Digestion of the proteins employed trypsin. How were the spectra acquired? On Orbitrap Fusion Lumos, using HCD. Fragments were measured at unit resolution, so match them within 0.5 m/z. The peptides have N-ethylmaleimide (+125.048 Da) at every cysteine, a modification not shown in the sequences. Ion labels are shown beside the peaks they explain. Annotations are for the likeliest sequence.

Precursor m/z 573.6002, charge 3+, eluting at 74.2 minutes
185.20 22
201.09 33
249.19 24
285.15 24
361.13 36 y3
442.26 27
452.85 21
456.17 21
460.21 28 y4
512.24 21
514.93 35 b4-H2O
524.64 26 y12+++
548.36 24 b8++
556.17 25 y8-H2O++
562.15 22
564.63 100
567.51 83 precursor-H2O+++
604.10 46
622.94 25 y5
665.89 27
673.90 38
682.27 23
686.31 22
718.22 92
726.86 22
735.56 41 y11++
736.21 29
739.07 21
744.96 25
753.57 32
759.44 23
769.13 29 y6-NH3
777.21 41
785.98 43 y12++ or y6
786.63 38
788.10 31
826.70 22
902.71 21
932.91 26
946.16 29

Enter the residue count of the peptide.
Number of residues: 13.

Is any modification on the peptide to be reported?
Negative.

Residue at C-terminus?
K, that is, lysine.

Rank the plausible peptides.
FTFHGDCYYVLTK
Estimated probability: 0.98

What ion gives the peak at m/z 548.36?
The ion observed at m/z 548.36 is b8++. It represents the first 8 residues (FTFHGDCY), charge 2+.

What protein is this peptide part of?
Mucin-2 (Muc2, Q80Z19), residues 405 to 417.